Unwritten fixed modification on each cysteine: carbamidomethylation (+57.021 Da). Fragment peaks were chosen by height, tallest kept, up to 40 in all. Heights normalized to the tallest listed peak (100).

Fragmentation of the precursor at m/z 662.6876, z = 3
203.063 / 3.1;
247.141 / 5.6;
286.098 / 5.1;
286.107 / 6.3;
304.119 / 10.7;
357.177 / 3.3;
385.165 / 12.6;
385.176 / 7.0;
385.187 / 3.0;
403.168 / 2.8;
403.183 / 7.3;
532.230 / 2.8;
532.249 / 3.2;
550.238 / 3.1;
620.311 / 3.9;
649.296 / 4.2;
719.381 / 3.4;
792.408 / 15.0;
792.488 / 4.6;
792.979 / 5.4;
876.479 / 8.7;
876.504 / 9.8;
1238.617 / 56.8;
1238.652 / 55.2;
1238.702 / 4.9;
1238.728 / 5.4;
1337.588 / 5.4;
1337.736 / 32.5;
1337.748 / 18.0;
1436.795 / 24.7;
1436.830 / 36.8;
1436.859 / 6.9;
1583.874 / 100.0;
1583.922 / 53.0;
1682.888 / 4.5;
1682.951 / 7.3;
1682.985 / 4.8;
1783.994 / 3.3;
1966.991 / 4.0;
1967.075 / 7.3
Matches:
1. SDTVFVVPAGHPFVTVASR - 90%
Modified residues: none; Formula: C91H140N24O26; Theoretical neutral mass: 1985.0371 Da; Matched intensity: 48%; Bonds covered: 7 of 18; Order taken from the database: S1-D2, P8-H11, P12-R19
Labelled peaks:
ion	m/z
y8	876.504
y12	1238.652
y13	1337.736
y14	1436.795
y15	1583.874
y16	1682.951
y17	1783.994
b2	203.063
b3	304.119
b4	403.183
b3-H2O	286.107
b4-H2O	385.176
b5-H2O	532.249

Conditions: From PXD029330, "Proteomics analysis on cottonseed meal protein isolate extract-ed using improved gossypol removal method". Origin (species): Gossypium hirsutum. Experimental condition: material: cottonseed meal protein isolate; treatment: gossypol removal (phosphoric acid in ethanol). Protease for the digest: trypsin. For these measurements the instrument was TripleTOF 6600.